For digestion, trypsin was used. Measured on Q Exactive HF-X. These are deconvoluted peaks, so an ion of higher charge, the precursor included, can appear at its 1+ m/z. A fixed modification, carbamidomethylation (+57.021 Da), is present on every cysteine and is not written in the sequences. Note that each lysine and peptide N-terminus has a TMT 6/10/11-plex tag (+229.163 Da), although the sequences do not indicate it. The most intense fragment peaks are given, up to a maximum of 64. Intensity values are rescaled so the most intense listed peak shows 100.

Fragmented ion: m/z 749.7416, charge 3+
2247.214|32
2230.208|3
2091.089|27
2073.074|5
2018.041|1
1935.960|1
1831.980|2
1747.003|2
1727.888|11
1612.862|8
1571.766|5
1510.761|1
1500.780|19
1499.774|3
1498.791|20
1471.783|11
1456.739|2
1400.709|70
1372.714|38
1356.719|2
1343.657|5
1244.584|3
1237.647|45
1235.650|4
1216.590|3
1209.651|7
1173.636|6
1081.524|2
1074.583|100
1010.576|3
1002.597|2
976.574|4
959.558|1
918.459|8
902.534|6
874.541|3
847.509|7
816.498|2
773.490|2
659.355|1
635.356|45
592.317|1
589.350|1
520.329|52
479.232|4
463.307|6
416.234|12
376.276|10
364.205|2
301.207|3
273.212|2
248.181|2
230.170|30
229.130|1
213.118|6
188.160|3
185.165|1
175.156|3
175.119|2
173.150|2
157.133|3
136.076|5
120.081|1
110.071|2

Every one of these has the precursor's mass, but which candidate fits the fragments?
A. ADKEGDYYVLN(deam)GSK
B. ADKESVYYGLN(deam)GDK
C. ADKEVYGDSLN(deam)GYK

Which one? A, ADKEGDYYVLN(deam)GSK. The b and y ions that match come to 19 for A, 7 for B and 6 for C.

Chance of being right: 99%
Ions assigned: 136.08 Imm-Y, 230.17 cleaved tag, 273.21 a1, 301.21 b1, 376.28 y1, 416.23 b2, 463.31 y2, 520.33 y3, 635.36 y4, 659.36 internal-DKEG, 773.49 b3, 847.51 y6, 874.54 a4, 902.53 b4, 959.56 b5, 1010.58 y7, 1074.58 b6, 1173.64 y8, 1209.65 a7, 1237.65 b7, 1372.71 a8, 1400.71 b8, 1471.78 a9, 1499.77 b9, 1612.86 b10, 1727.89 b11, 1831.98 y12, 2247.21 prec